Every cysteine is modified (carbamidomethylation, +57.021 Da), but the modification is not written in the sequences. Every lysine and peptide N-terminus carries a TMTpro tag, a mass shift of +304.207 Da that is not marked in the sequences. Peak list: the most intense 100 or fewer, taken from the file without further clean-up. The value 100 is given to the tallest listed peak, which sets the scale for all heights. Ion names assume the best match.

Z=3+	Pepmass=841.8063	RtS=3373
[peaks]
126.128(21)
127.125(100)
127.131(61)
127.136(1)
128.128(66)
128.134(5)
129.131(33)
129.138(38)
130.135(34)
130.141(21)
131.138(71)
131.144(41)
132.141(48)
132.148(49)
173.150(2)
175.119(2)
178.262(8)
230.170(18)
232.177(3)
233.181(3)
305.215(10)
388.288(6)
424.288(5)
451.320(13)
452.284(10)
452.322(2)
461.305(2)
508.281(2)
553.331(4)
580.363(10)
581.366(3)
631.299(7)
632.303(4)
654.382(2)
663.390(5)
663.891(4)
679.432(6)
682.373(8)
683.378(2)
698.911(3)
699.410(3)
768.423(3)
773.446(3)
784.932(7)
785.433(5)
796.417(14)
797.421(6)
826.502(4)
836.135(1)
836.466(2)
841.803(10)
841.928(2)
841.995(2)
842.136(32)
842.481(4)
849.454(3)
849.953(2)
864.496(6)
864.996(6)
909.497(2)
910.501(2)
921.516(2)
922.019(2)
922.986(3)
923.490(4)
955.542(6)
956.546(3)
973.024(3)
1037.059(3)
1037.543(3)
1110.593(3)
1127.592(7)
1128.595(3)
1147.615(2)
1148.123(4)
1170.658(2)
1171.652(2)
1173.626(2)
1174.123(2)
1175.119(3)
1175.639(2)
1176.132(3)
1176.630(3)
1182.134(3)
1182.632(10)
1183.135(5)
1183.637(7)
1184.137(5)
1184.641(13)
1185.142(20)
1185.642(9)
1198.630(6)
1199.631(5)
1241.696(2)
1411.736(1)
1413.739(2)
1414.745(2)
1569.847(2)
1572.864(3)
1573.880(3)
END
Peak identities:
reporter ion 127.125
reporter ion 131.138
reporter ion 128.128
reporter ion 127.131
reporter ion 132.148
reporter ion 132.141
reporter ion 131.144
reporter ion 129.138
reporter ion 130.135
reporter ion 129.131
reporter ion 126.128
reporter ion 130.141
b4 796.417
y1 451.320
b1 452.284
prec+++ 841.803
y2 580.363
tag ion 305.215
b3 682.373
b9++ 784.932
y7 1127.592
y10++ 864.496
y10++ isotope 864.996
y3 679.432
y5 955.542
y8 1198.630
b4 isotope 797.421
b9++ isotope 785.433
reporter ion 128.134
b6++ 663.390
a1 424.288
y8 isotope 1199.631
y4 826.502
b11++ isotope 923.490
b6++ isotope 663.891
b2 553.331
y5 isotope 956.546
b10++ 849.454
a4 768.423
b7++ 698.911
y7 isotope 1128.595
b11++ 922.986
y2 isotope 581.366
int(ENPK) 773.446
b7++ isotope 699.410
y11++ isotope 922.019
b10++ isotope 849.953
y11++ 921.516
prec-NH3+++ isotope 836.466
b3 isotope 683.378
a3 654.382
y1 isotope 452.322
prec-NH3+++ 836.135
reporter ion 127.136
Putative peptide: FTENPKAGDEFVEK, 99%
Molecular formula: C96[13C]21H182N20[15N]6O34

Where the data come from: The specimen is from Mus musculus. The proteins underwent trypsin digestion. Instrument: Orbitrap Fusion Lumos (fragmentation by HCD).